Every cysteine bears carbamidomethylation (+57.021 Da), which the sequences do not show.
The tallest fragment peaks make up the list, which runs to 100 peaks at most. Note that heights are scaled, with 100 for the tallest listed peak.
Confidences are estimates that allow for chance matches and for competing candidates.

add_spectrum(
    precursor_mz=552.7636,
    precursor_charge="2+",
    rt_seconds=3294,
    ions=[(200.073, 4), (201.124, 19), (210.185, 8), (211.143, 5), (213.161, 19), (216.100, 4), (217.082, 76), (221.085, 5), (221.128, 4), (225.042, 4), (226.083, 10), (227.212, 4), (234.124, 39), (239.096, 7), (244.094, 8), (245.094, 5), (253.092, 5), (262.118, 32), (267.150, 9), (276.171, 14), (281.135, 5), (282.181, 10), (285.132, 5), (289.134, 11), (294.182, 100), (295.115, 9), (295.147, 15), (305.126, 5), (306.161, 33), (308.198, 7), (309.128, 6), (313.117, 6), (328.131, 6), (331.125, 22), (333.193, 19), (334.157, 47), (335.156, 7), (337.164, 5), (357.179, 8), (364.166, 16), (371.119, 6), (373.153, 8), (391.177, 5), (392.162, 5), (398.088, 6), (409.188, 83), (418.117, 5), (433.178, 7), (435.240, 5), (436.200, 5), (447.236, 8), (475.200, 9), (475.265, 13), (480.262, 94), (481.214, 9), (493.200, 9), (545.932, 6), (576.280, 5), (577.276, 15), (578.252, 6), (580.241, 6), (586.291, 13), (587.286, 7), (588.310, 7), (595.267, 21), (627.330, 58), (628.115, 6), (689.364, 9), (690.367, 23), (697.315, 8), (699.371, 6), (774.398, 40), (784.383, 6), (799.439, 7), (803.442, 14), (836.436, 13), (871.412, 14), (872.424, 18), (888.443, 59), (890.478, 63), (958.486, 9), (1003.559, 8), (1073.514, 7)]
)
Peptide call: SENFFWFK
Match probability: 99%
Calculated mass: 1103.5076 Da
Matched intensity: 43%
Bonds covered: 5 of 7
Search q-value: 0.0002
Source protein: Arylphorin-like (LOC113516215, A0ABM3N0F0)
Residues: 571-578
Organism: Galleria mellonella
Order not fixed by the main ion series: S1-E2, F7-K8
Assignments: b2 at 217.082, y2-H2O at 276.171, y2 at 294.182, b3-H2O at 313.117, b3 at 331.125, internal-NFF at 409.188, y3 at 480.262, internal-NFFW at 595.267, y4 at 627.330, y5 at 774.398, y6-NH3 at 871.412, y6 at 888.443

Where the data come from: Biological source: Galleria mellonella. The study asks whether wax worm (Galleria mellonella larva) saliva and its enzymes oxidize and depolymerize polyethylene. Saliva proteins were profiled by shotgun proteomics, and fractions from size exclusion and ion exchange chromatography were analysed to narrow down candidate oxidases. Recorded for this sample: material: saliva; time: larva; medium: beeswax. Digested with trypsin. Data acquired on Q Exactive HF.